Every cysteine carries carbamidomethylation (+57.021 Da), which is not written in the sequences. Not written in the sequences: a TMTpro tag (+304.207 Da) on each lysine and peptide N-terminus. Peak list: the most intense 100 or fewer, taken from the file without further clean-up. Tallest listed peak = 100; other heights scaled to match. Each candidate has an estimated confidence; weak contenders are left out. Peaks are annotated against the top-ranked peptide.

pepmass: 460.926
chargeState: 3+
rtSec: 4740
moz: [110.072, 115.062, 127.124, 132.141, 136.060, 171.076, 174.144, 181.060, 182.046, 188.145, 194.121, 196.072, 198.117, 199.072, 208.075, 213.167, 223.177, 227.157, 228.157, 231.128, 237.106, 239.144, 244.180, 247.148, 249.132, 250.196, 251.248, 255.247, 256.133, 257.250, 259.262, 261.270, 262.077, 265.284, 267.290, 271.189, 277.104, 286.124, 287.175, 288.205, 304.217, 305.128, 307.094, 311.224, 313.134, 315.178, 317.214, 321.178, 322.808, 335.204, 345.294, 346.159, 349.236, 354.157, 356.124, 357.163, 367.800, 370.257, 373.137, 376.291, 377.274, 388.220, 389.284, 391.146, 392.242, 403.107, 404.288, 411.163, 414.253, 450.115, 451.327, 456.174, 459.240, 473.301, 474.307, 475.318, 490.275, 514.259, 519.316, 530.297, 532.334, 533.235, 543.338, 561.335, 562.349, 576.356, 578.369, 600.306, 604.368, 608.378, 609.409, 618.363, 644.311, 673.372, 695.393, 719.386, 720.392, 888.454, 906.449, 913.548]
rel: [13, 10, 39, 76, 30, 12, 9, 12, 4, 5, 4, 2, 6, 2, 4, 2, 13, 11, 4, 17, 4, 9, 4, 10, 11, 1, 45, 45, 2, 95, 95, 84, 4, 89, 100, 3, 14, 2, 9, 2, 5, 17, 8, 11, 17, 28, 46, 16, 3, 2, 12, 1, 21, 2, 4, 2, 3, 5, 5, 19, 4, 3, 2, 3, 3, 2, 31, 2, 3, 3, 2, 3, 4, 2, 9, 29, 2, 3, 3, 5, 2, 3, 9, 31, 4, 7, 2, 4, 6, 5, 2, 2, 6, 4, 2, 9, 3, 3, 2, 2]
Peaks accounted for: 288.205: y2; 474.307: y4; 561.335: y5; 906.449: y8; 404.288: b1; 475.318: b2; 604.368: b3; 719.386: b4; 888.454: y8-H2O; 376.291: a1; 127.124: reporter; 132.141: reporter; 720.392: b4 isotope
Candidate: VAEDTSSVLR [90%]
PTMs: only the fixed ones; Formula: C52[13C]7H102N14[15N]2O21; Share of listed intensity explained: 19%; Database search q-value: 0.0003; Observed mass: 1379.756 Da

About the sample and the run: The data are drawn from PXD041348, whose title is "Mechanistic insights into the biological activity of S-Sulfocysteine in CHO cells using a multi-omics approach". The analysed material came from Cricetulus griseus. The sample: run type: fraction series; strain: CHO-K1 GS; material: cells; extract: tryptic peptides, high pH reversed-phase fraction; fraction: fraction 1. Proteins were digested with trypsin. Mass spectrometer: timsTOF Pro.